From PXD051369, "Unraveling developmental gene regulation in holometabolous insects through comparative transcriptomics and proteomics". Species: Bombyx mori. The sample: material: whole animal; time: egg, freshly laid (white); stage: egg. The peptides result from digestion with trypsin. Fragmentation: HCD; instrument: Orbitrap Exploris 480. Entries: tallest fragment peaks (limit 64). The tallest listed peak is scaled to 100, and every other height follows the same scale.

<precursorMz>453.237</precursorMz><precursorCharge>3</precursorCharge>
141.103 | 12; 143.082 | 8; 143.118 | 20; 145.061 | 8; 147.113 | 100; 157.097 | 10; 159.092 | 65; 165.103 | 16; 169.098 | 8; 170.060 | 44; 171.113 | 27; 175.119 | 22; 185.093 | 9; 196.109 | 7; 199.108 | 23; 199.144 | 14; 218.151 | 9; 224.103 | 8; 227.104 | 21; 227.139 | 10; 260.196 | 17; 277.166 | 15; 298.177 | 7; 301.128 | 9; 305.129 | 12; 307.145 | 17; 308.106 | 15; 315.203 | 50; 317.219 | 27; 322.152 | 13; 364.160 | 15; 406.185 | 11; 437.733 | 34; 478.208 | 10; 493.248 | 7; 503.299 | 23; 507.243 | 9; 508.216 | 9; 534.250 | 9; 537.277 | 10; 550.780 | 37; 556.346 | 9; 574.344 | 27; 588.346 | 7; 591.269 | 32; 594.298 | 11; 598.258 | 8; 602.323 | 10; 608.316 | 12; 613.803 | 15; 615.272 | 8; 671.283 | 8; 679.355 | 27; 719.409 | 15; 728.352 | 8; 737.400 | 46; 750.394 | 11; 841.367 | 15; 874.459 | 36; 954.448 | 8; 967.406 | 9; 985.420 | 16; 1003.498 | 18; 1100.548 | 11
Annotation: 147.11: y1; 260.20: y2; 317.22: y3; 503.30: y4; 737.40: y6; 874.46: y7; 437.73: y7++; 1003.50: y8; 1100.55: y9; 550.78: y9++; 594.30: y10++; 171.11: b2; 493.25: y8-H2O++; 613.80: y11-H2O++; 143.12: a2; 145.06: internal GS; 157.10: internal SP-CO; 185.09: internal SP; 199.11: internal PE-CO; 227.10: internal PE; 301.13: internal HY; 364.16: internal PEH; 478.21: internal YAWG; 159.09: immonium W
Rank 1: IGSPEHYAWGIK
Confidence: 99%
Other contenders: none close
Chemical formula: C64H92N16O17 | Theoretical neutral mass: 1356.6826 Da | Intensity explained: 51% | Neutral mass: 1356.689 Da | Order not fixed by the main ion series: I1-G2, Y7-A8